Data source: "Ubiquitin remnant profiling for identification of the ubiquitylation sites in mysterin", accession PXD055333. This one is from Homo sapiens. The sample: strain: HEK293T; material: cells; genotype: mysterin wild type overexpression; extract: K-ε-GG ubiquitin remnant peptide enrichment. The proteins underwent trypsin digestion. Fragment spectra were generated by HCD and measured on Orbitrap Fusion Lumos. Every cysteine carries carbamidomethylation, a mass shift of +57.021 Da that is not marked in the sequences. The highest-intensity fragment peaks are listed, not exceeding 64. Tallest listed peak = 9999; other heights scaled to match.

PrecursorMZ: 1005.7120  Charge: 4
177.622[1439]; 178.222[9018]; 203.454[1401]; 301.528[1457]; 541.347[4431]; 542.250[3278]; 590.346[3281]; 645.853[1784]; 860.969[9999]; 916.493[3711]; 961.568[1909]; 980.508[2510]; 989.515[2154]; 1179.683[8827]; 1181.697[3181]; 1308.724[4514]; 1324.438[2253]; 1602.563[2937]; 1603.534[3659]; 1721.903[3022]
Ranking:
- YDEEGGGEEDQDYDLSQLQQPDTVEPDAIK[GG]PVGIR | low, 60%
- something unlisted | low, 40%
Measured neutral mass: 4018.819 Da
Labelled peaks: 541.347 [y5]; 590.346 [y10²⁺]; 645.853 [y11-H2O²⁺]; 860.969 [y15²⁺]; 916.493 [y16-NH3²⁺]; 980.508 [y25³⁺]; 1179.683 [y10]; 1308.724 [y11]; 1324.438 [b12]; 1602.563 [b14]